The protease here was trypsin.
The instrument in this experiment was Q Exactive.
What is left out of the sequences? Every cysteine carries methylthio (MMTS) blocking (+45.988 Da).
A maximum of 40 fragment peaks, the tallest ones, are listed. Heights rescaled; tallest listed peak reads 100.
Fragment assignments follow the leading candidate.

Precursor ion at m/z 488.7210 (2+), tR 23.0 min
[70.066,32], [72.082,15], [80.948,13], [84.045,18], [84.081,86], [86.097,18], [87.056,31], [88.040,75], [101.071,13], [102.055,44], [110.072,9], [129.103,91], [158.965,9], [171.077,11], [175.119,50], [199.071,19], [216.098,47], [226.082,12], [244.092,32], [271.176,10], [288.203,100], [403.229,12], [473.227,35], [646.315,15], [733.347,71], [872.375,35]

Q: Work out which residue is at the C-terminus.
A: Arginine, written R.

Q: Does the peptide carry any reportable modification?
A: None to report.

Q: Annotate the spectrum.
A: 175.119: y1 +R | 288.203: y2 +I | 403.229: y3 +D | 646.315: y5 +NE | 733.347: y6 +S | 244.092: b2 +NE | 271.176: y2-NH3 | 226.082: b2-H2O | 87.056: a1 | 216.098: a2 | 84.045: immonium E-H2O | 86.097: immonium L/I | 88.040: immonium D | 102.055: immonium E

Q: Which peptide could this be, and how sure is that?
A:
- NESNEDIR | very strong, 99%

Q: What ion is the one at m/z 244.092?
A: That peak, m/z 244.092, is b2: the first 2 residues (NE), charge 1+.

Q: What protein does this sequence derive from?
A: ADP-ribosylation factor guanine nucleotide-exchange factor SEC7 (SEC7, P11075), residues 1802 to 1809.